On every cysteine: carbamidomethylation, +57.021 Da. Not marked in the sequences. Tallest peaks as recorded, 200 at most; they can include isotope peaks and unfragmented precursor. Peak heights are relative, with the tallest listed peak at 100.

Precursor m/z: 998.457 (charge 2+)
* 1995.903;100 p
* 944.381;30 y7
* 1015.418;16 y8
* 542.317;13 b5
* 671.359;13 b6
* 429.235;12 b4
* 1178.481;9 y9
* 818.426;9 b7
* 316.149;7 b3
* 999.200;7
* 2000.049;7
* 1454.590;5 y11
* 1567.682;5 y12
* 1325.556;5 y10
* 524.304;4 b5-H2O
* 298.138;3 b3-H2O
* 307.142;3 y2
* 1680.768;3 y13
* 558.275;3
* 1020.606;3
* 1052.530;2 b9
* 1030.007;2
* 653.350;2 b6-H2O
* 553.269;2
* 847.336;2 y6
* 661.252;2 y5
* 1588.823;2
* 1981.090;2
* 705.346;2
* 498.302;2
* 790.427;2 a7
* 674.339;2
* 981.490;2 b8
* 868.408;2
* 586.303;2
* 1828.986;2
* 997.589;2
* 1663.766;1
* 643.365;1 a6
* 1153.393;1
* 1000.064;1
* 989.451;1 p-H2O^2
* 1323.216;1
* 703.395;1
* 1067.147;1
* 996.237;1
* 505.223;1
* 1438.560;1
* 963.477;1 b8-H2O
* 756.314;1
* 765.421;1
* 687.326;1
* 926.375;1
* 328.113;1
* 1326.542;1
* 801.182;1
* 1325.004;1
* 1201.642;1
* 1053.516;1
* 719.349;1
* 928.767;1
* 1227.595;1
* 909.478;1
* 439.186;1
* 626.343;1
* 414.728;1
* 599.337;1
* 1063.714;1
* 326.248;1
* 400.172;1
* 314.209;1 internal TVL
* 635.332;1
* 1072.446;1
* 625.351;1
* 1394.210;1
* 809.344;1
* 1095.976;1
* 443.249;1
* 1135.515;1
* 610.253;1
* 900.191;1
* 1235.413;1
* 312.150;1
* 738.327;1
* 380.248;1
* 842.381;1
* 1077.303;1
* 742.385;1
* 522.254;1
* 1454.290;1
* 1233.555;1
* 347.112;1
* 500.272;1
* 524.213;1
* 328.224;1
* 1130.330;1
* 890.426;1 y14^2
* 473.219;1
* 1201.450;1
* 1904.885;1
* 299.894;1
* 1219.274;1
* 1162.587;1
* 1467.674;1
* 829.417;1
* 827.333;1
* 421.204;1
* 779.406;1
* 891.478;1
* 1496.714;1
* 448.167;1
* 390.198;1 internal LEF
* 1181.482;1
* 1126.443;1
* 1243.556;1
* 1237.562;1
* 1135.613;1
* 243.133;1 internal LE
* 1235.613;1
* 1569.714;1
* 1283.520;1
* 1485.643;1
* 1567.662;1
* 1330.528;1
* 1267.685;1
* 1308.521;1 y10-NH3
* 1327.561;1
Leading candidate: DTVLLEFYAPWCGHCK
Certainty: near certain
Runners-up: n/a
PTMs: only the fixed ones
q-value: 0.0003
Source protein: Protein disulfide-isomerase A4 (Pdia4, P08003)
Location: 73-88
Residues whose order the peaks leave open: D1-T2, C12-H14, C15-K16

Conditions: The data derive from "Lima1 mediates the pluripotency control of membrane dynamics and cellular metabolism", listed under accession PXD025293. Source species: Mus musculus. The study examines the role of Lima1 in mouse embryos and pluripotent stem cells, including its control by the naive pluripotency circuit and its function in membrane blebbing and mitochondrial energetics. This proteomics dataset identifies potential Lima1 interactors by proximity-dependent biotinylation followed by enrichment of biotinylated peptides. Digestion enzyme: trypsin. Mass spectrometer used: timsTOF Pro. These are deconvoluted peaks, so an ion of higher charge, the precursor included, can appear at its 1+ m/z.